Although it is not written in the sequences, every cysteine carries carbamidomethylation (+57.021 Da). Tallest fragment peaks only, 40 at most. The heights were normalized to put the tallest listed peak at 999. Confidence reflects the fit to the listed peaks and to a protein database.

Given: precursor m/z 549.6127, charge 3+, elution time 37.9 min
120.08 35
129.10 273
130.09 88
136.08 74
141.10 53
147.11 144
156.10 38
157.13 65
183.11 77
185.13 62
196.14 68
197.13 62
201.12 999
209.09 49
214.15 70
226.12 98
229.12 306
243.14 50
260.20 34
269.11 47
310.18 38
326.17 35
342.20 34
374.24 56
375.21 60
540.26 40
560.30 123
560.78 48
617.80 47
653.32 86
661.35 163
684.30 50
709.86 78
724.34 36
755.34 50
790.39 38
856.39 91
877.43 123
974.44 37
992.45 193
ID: DLLANKDSETGENIK
P(correct): 99%
Mods: none | Calculated mass: 1645.8159 Da | Matched intensity: 74% | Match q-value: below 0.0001 | Source protein: Stress-70 protein, mitochondrial (hspa9, A0A8C4HGC6) | Taxon: Dicentrarchus labrax
Peak annotations: 147.11 -> y1, 260.20 -> y2, 374.24 -> y3, 560.30 -> y5, 661.35 -> y6, 790.39 -> y7, 877.43 -> y8, 992.45 -> y9, 560.78 -> y10++, 617.80 -> y11++, 653.32 -> y12++, 709.86 -> y13++, 229.12 -> b2, 342.20 -> b3, 129.10 -> y1-H2O, 130.09 -> y1-NH3, 974.44 -> y9-H2O, 201.12 -> a2, 157.13 -> internal-LA-CO, 185.13 -> internal-LA, 243.14 -> internal-NK

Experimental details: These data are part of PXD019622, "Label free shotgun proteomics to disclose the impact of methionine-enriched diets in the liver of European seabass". The sample material stems from Dicentrarchus labrax. Sample conditions: material: liver; time: 85 days of feeding. Peptides were produced with trypsin as the protease. What were the spectra measured on? Q Exactive.